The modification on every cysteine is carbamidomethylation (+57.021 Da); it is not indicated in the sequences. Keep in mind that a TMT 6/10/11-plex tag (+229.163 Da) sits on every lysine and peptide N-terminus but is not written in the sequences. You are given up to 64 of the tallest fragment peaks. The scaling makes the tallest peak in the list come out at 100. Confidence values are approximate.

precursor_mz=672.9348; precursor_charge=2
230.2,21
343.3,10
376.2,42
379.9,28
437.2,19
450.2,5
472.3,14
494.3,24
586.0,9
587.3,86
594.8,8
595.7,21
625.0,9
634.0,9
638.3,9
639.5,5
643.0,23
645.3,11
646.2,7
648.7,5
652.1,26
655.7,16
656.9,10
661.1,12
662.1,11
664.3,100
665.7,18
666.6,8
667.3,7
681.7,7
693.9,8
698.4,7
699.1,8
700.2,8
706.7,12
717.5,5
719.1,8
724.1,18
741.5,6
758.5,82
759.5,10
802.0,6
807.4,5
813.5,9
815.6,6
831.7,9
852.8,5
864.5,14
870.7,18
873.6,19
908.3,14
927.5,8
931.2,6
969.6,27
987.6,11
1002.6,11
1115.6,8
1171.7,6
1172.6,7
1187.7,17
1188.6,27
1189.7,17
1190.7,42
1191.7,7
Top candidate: LEDLLRK
Confidence in the match: fair, 80%
Next best: IEDLLRK - speculative, 15%
Mass alone cannot separate the I and L versions.
Measured neutral mass: 1343.855 Da
Peak annotations for the first candidate: 343.3 b1 | 376.2 y1 | 379.9 y4 2+ | 437.2 y5 2+ | 472.3 b2 | 587.3 b3 | 645.3 y3 | 664.3 parent-H2O 2+ | 741.5 y4-NH3 | 758.5 y4 | 759.5 y4 M+1 | 813.5 b5 | 873.6 y5 | 969.6 b6 | 1002.6 y6

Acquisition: The sample is from Homo sapiens. Digestion was done with trypsin. Mass spectrometer: Orbitrap Fusion. Fragmentation method: CID. Low-resolution MS/MS; allow 0.5 m/z on fragment masses.